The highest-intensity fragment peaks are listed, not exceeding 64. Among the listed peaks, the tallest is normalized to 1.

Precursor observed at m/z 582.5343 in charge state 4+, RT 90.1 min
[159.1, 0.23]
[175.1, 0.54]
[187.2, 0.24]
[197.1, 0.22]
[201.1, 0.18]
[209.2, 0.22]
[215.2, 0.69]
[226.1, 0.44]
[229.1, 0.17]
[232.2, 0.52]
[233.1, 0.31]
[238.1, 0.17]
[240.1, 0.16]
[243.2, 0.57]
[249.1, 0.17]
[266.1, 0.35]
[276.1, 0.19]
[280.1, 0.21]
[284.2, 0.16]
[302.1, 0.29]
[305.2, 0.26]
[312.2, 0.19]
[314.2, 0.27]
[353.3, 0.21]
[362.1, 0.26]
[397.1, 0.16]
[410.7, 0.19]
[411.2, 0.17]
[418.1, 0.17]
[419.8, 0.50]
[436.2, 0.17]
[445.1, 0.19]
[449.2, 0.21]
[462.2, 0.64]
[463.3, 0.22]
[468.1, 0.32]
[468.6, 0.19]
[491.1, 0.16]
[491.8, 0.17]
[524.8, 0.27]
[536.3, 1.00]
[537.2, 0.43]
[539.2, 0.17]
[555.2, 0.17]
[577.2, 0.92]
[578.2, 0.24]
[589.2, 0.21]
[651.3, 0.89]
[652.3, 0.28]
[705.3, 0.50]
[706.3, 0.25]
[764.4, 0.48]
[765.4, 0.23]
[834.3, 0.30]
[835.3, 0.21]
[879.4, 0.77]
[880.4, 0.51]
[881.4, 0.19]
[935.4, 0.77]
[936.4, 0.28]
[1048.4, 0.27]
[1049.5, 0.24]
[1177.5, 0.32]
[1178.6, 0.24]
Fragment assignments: 175.1 [y1 +R]; 232.2 [y2 +G]; 462.2 [y4 +TE]; 577.2 [y5 +D]; 705.3 [y6 +K]; 834.3 [y7 +E]; 935.4 [y8 +T]; 468.1 [y8++]; 1048.4 [y9 +I]; 524.8 [y9++]; 1177.5 [y10 +E]; 243.2 [b2 +NQ]; 314.2 [b3 +A]; 445.1 [y4-NH3]; 215.2 [a2]; 589.2 [b5 or y10++]; 463.3 [y4 iso1]; 578.2 [y5 iso1]; 706.3 [y6 iso1]; 835.3 [y7 iso1]; 936.4 [y8 iso1]; 1178.6 [y10 iso1]
Best candidate: NQAFKN[+0.9840]GEFIEITEKDTEGR, probable, 90%
Calculated mass: 2326.1077 Da; Mass error: +0.2 ppm; Explained intensity: 42%; Cleavages seen: 11 of 19; Protein match: Alkyl hydroperoxide reductase C (ahpC, P0AE10); Location: 13-32; Residues whose order the peaks leave open: N1-Q2, F4-I10, T17-E18

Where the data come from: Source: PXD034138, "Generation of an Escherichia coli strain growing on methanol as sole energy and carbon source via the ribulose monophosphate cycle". Organism: Escherichia coli. Conditions of this sample: material: cells. The peptides come from proteins digested with trypsin. For these measurements the instrument was Orbitrap Fusion Lumos. Expect fragment mass errors of up to 0.5 m/z.